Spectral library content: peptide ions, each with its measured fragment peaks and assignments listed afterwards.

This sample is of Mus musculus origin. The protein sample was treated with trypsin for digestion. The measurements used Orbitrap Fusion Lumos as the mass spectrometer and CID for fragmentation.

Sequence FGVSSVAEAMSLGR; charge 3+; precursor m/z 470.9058
(178.257, 1.8) (185.107, 1.8) (201.086, 1.3) (201.123, 1.2) (232.140, 7.9) [y2] (252.134, 1.9) (268.165, 3.3) (270.145, 1.2)
(272.160, 2.9) (282.151, 2.0) [y5++] (293.159, 1.3) (302.170, 8.1) (308.664, 1.4) [y6-H2O++] (341.181, 5.2) (345.224, 7.3) [y3] (351.201, 1.7)
(353.180, 1.4) (357.176, 1.5) (369.212, 6.0) (371.191, 1.3) [int. VAEA] (373.208, 1.4) [int. VSSV] (382.192, 1.7) [y7++] (385.170, 2.0) (389.191, 2.9)
(395.191, 1.7) (400.145, 1.5) (408.224, 3.4) (408.260, 4.5) (413.202, 4.8) (417.710, 2.2) [y8++] (424.710, 12.7) (426.234, 6.2)
(426.271, 1.7) (430.193, 1.6) (432.255, 16.0) [y4] (434.239, 21.9) (442.265, 6.0) (443.211, 2.9) (452.176, 2.1) (452.214, 11.2)
(452.249, 100.0) (453.202, 2.9) (454.195, 2.1) (456.226, 1.7) (461.218, 13.6) (464.901, 11.2) [precursor-H2O+++] (490.230, 8.9) (510.254, 2.1)
(527.245, 5.4) (533.746, 8.9) (545.278, 2.3) (563.295, 10.1) [y5] (564.931, 1.3) (577.297, 1.8) [b6] (581.282, 8.4) (590.289, 3.0)
(599.266, 1.6) (618.799, 1.5) (634.332, 2.4) [y6] (648.332, 1.4) [b7] (777.376, 4.7) [b8] (824.375, 2.3) (842.387, 6.3) (848.412, 7.3) [b9]
Assignment confidence: very strong

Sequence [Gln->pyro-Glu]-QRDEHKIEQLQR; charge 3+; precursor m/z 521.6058
(230.113, 3.2) (281.051, 18.9) (283.048, 19.8) (286.150, 2.8) [y2-NH3] (287.135, 6.5) (299.061, 24.0) (301.059, 26.3) (311.140, 5.1)
(383.167, 14.0) [b3] (389.185, 70.8) [b6++] (395.222, 3.5) (416.261, 7.3) [y3] (417.034, 6.4) (421.715, 3.3) (436.722, 18.7) [b7-H2O++] (440.559, 7.0)
(445.727, 46.6) [b7++] (456.293, 10.4) (457.774, 29.0) [y7++] (460.233, 2.7) (468.876, 3.9) (478.244, 11.3) (480.899, 8.9) (490.980, 2.8)
(491.229, 2.8) (497.234, 2.6) (500.565, 2.7) (504.108, 3.2) (505.106, 100.0) (508.724, 19.9) (509.928, 2.7) (510.250, 18.1) [b8++]
(510.591, 2.7) (512.210, 16.5) [b4] (512.768, 2.8) (514.945, 5.9) (515.561, 5.1) (515.603, 20.2) [precursor-H2O+++] (515.934, 28.0) [precursor-NH3+++] (526.304, 19.0) [y8++]
(535.593, 9.8) (542.208, 4.9) (542.543, 8.0) (544.320, 17.4) [y4] (547.251, 8.6) (574.278, 7.0) [b9++] (581.820, 6.7) [y9-H2O++] (590.825, 9.1) [y9++]
(629.293, 3.5) (629.795, 3.7) (630.821, 6.1) [b10++] (638.782, 21.4) (648.840, 2.7) (649.269, 35.8) [b5] (666.298, 2.6) (667.293, 25.0)
(673.363, 51.5) [y5] (694.850, 10.4) [b11++] (703.313, 3.7) (754.391, 2.9) (763.347, 9.0) (777.364, 4.0) [b6] (786.447, 47.6) [y6] (914.538, 4.8) [y7]
Assignment confidence: very strong

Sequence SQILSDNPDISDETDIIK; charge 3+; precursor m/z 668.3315
(260.196, 6.7) [y2] (373.255, 6.5) (409.730, 6.8) (411.223, 7.4) (440.274, 11.6) (442.266, 11.6) [b4] (483.789, 13.4) (502.234, 7.3)
(512.270, 11.2) [b5-NH3] (521.307, 12.5) (530.283, 9.4) (533.307, 6.9) (540.374, 12.7) (541.345, 33.1) (542.269, 19.8) (547.331, 12.5)
(552.249, 9.2) (552.308, 8.9) (555.276, 6.5) (561.313, 10.4) (589.354, 6.5) [y5] (594.327, 6.6) (607.300, 8.9) (607.353, 7.3)
(607.854, 7.7) (620.375, 9.9) (621.998, 10.7) (622.336, 16.5) (623.314, 14.0) [y11++] (628.003, 64.4) (632.991, 8.6) (638.659, 16.7)
(644.324, 6.7) [b6] (650.337, 19.9) (650.423, 12.3) (656.597, 7.7) (656.660, 8.7) (659.296, 10.4) (659.356, 100.0) (659.788, 8.4)
(671.332, 14.6) [y12-H2O++] (708.368, 10.3) (710.037, 9.6) (716.302, 13.4) (741.718, 10.4) (758.355, 8.7) (758.844, 9.2) (781.365, 10.4) [y14++]
(806.440, 45.4) (815.413, 11.4) [y7-H2O] (828.436, 24.2) (833.424, 14.1) [y7] (837.908, 7.4) [y15++] (872.398, 12.0) (879.541, 17.1) (894.453, 6.6) [y16++]
(907.487, 45.8) (908.876, 19.2) (920.456, 34.8) [y8] (928.941, 26.9) (929.443, 34.3) (966.571, 19.0) (970.447, 17.4) [b9] (1111.559, 21.4)
Assignment confidence: very strong